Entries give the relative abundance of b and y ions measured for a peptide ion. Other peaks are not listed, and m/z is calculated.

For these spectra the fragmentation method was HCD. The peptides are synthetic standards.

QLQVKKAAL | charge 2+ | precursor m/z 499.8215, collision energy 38
[132.10,77%] <y1>
[203.14,60%] <y2>
[242.15,69%] <b2>
[370.21,15%] <b3>
[379.25,10%] <y7^2>
[402.27,100%] <y4>
[434.27,25%] <b8^2>
[435.79,15%] <y8^2>
[530.37,94%] <y5>
[629.43,46%] <y6>
[757.49,29%] <y7>

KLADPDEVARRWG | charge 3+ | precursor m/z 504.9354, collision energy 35
[242.19,2%] <b2>
[372.72,6%] <y6^2>
[418.22,1%] <y3>
[428.25,3%] <b4>
[437.24,25%] <y7^2>
[543.28,100%] <y9^2>
[600.79,4%] <y10^2>
[636.31,26%] <y11^2>
[692.85,26%] <y12^2>

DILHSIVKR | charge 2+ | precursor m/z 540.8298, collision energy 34
[175.12,89%] <y1>
[229.12,44%] <b2>
[240.13,3%] <b4^2>
[303.21,7%] <y2>
[342.20,4%] <b3>
[370.23,100%] <y6^2>
[402.28,10%] <y3>
[426.77,61%] <y7^2>
[479.26,14%] <b4>
[483.32,21%] <y8^2>
[515.37,20%] <y4>
[566.29,8%] <b5>
[602.40,94%] <y5>
[679.38,6%] <b6>
[739.46,65%] <y6>
[778.45,1%] <b7>
[852.54,23%] <y7>